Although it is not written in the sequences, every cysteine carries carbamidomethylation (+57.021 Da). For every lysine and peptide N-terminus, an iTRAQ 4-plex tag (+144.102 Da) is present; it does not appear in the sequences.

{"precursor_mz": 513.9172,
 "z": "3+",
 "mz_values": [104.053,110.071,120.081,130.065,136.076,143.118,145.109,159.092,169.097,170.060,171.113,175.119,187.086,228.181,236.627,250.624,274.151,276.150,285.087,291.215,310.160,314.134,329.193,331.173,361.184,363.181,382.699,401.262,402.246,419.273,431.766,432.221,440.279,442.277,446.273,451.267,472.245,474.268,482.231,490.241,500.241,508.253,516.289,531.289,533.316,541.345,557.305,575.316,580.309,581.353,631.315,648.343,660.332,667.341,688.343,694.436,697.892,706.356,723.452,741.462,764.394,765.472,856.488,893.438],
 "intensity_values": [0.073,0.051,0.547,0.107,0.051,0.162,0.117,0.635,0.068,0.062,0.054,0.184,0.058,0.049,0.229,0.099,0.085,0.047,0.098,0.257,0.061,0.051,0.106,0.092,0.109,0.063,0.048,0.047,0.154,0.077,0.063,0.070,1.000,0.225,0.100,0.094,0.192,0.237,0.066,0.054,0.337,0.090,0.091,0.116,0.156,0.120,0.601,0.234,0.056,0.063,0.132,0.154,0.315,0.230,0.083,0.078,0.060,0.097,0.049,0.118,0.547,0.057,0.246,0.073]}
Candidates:
* MSHFEPSEYIR | 0.99
Monoisotopic mass: 1538.7309 Da
Precursor error: -0.8 ppm
Explained intensity: 29%
Bonds covered: 9 of 10
Source protein: Aconitate hydratase, mitochondrial (Aco2, Q99KI0)
Residues: 34-44
Protein's organism: Mus musculus
Precursor neutral mass: 1538.730 Da
Peptide ends: one end was not made by the enzyme
Order not shown by the fragments: Y9-I10
Matched peaks: imm. F (120.081), y6+ (764.394), b3+ (500.241), y5+ (667.341), a3+ (472.245), y1+ (175.119), tag ion (145.109), b3++ (250.624), y3+ (451.267), imm. M (104.053), y7+ (893.438), b3-H2O+ (482.231), b2+ (363.181), y4+ (580.309), imm. H (110.071), imm. Y (136.076), EPS internal (314.134), y6++ (382.699), b1+ (276.150)

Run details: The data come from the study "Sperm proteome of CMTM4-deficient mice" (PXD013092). The specimen is from Mus musculus. Experimental condition: material: sperm; itraq mix: Cmtm4 knockout and wild type. Proteins were subjected to digestion with trypsin. Instrument used: Q Exactive.